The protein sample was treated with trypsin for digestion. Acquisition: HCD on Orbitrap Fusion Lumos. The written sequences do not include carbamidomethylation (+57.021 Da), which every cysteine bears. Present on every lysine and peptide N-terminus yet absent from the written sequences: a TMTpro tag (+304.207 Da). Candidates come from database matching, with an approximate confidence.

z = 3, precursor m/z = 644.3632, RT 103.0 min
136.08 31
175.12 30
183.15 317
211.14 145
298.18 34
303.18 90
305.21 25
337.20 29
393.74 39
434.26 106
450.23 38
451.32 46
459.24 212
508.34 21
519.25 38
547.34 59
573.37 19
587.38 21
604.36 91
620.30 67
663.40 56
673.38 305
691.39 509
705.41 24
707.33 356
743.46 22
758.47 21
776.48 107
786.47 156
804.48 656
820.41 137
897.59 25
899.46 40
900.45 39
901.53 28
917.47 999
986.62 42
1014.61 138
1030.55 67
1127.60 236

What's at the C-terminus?
Arginine, written R.

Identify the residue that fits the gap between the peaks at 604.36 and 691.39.
Difference 87.03, in line with serine (S) (residue mass 87.03).

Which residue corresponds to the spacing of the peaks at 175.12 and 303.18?
The residue mass of glutamine (Q) is 128.06, which matches the gap of 128.06.

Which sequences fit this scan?
1. ELGSLPLPLSTSEQR, firm

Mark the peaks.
[(175.12, "y1"), (183.15, "int. LP-CO"), (211.14, "int. LP"), (298.18, "int. SLP"), (303.18, "y2"), (305.21, "cleaved tag"), (434.26, "b1"), (450.23, "y8-H2O++"), (459.24, "y8++"), (519.25, "y4"), (547.34, "b2"), (604.36, "b3"), (620.30, "y5"), (663.40, "a4"), (673.38, "b4-H2O"), (691.39, "b4"), (707.33, "y6"), (776.48, "a5"), (786.47, "b5-H2O"), (804.48, "b5"), (820.41, "y7"), (899.46, "y8-H2O"), (900.45, "y8-NH3"), (901.53, "b6"), (917.47, "y8"), (986.62, "a7"), (1014.61, "b7"), (1030.55, "y9"), (1127.60, "y10")]

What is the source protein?
Syntaxin-12 (STX12, Q86Y82), residues 83 to 97.

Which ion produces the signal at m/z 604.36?
The peak at m/z 604.36 comes from b3, that is, the first 3 residues (ELG), charge 1+.

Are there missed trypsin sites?
There are none.